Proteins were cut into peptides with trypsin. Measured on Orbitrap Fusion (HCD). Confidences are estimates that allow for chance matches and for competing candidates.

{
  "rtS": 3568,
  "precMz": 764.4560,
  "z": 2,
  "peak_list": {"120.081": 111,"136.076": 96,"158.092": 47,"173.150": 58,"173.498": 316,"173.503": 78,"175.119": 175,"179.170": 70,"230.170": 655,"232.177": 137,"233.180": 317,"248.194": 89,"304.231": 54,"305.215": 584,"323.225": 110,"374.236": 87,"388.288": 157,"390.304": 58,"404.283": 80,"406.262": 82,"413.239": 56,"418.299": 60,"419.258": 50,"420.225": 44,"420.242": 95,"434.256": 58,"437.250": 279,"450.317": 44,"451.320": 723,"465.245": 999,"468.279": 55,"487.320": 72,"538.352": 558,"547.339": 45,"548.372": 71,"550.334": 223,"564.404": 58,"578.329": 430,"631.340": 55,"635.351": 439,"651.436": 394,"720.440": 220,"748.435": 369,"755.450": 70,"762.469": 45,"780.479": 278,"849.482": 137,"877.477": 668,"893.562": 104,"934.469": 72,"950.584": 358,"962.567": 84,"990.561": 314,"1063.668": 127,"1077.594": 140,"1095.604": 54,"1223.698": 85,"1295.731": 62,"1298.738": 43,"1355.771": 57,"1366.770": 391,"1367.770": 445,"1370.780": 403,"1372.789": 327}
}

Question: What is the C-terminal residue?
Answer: The residue is lysine (K).

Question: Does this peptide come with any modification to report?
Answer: Yes, list a TMTpro tag on the N-terminus, carbamidomethylation on C1 and a TMTpro tag on K8.

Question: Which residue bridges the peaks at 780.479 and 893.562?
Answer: The gap equals 113.083 and corresponds to leucine or isoleucine (L/I), which has a residue mass of 113.084.

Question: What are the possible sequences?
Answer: [TMTpro]-C[Carbamidomethyl]IGLELSK[TMTpro]
Estimated probability: 0.99

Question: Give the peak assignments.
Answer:
305.22,whole tag
413.24,int IGLE
437.25,a1
451.32,y1
465.25,b1
538.35,y2
550.33,a2
578.33,b2
635.35,b3
651.44,y3
720.44,a4
748.44,b4
755.45,p-H2O++
762.47,y4-H2O
780.48,y4
849.48,a5
877.48,b5
893.56,y5
950.58,y6
962.57,a6
990.56,b6
1063.67,y7
1077.59,b7

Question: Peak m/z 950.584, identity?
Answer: The peak at m/z 950.584 is the ion y6, which here means the last 6 residues (GLELSK), charge 1+.

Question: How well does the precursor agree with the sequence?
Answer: The calculated m/z comes out at 764.4566, for an error of -0.8 ppm.